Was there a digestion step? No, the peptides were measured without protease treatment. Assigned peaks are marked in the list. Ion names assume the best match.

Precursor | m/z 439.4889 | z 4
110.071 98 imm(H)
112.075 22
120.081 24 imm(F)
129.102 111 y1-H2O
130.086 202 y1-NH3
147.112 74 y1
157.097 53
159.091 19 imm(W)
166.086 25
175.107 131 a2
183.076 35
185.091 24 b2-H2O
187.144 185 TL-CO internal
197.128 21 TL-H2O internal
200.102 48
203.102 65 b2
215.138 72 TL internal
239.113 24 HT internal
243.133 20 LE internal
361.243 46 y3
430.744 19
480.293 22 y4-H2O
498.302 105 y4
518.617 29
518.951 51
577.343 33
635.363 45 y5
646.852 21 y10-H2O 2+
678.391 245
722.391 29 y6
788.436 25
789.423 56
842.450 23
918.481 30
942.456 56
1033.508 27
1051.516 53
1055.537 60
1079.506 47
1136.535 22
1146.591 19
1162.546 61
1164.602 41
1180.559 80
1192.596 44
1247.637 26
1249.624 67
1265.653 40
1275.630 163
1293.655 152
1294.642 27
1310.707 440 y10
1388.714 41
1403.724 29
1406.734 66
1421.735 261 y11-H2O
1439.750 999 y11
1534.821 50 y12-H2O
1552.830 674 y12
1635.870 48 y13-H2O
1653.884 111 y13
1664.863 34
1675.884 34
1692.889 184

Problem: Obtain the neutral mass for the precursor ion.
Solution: That works out to 1753.926 Da: (m/z − 1.00728) × 4.

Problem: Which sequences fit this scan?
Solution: TTLEFRVWSHHTIK
Reliability: high, 99%
Other contenders: none found

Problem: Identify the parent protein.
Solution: E3 ubiquitin-protein ligase (WWP1, Q32PG0), residues 76 to 89.